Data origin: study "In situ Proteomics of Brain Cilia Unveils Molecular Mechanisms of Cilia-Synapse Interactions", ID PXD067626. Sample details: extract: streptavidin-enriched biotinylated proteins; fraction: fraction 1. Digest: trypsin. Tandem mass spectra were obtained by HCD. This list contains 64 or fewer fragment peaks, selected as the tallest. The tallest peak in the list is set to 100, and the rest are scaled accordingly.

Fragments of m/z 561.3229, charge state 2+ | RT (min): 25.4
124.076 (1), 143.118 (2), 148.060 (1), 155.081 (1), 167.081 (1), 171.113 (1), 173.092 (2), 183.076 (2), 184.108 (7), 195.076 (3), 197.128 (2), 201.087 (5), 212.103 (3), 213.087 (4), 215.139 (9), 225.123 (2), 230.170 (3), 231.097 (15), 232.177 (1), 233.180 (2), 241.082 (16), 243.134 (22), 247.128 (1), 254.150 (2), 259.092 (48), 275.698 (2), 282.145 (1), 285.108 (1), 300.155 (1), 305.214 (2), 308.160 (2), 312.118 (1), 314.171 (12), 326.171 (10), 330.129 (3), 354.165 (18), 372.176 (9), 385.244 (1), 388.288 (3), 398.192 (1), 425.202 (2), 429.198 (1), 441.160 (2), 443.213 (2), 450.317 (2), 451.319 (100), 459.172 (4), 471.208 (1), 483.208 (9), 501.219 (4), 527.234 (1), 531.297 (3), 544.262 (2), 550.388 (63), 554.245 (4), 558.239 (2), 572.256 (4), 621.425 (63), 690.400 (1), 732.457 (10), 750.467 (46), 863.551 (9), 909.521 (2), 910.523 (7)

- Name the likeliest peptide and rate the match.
  EEIEAVK(tmtpro) [very strong]

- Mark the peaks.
  internal-AV-CO 143.118, internal-AV 171.113, internal-EA-CO 173.092, internal-EA-H2O 183.076, internal-EA 201.087, internal-EI-CO 215.139, internal-EI-H2O 225.123, a2 231.097, b2-H2O 241.082, internal-EI 243.134, b2 259.092, internal-EAV-H2O 282.145, internal-EAV 300.155, cleaved tag 305.214, internal-IEA 314.171, b3-H2O 354.165, b3 372.176, internal-EIEA 443.213, y1 451.319, b4-H2O 483.208, b4 501.219, a5 544.262, y2 550.388, b5-H2O 554.245, b5 572.256, y3 621.425, y4-H2O 732.457, y4 750.467, y5 863.551